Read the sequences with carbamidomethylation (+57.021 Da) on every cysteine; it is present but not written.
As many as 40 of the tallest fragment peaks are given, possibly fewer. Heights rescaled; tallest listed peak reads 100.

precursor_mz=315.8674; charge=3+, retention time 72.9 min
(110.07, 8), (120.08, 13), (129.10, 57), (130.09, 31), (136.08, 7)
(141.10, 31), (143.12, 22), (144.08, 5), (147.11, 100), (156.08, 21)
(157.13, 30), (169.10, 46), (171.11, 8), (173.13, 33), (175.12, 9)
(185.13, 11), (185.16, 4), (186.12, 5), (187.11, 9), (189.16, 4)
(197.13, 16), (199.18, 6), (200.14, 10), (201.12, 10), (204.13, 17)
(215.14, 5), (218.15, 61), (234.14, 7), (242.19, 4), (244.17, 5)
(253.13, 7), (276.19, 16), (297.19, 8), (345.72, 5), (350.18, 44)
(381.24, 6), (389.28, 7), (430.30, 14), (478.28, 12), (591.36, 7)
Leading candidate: ALAVIKPPH [very strong]
Chemical formula: C45H76N12O10
Monoisotopic mass: 944.5807 Da
Mass error: -0.4 ppm
Share of listed intensity explained: 21%
Cleavages seen: 7 of 8
From protein: Eukaryotic translation initiation factor 3 subunit A (EIF3A, A0A8V0XE72)
Taxon: Gallus gallus
Precursor neutral mass: 944.580 Da
Residues whose order the peaks leave open: A1-L2
Fragment assignments:
(110.07, 8) <imm H>, (120.08, 13) <?>, (129.10, 57) <?>, (130.09, 31) <?>, (136.08, 7) <?>
(141.10, 31) <?>, (143.12, 22) <?>, (144.08, 5) <?>, (147.11, 100) <?>, (156.08, 21) <y(1)>
(157.13, 30) <a(2)>, (169.10, 46) <?>, (171.11, 8) <?>, (173.13, 33) <?>, (175.12, 9) <?>
(185.13, 11) <b(2)>, (185.16, 4) <?>, (186.12, 5) <?>, (187.11, 9) <?>, (189.16, 4) <?>
(197.13, 16) <?>, (199.18, 6) <?>, (200.14, 10) <?>, (201.12, 10) <?>, (204.13, 17) <?>
(215.14, 5) <?>, (218.15, 61) <?>, (234.14, 7) <?>, (242.19, 4) <?>, (244.17, 5) <?>
(253.13, 7) <y(2)>, (276.19, 16) <?>, (297.19, 8) <?>, (345.72, 5) <y(6)^2>, (350.18, 44) <y(3)>
(381.24, 6) <y(7)^2>, (389.28, 7) <?>, (430.30, 14) <?>, (478.28, 12) <y(4)>, (591.36, 7) <y(5)>

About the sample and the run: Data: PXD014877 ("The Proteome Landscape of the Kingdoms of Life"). Sample details: organism: Gallus gallus; fraction: high-pH fraction 7. Protein digestion was performed with trypsin. How were the spectra acquired? On Q Exactive, using HCD.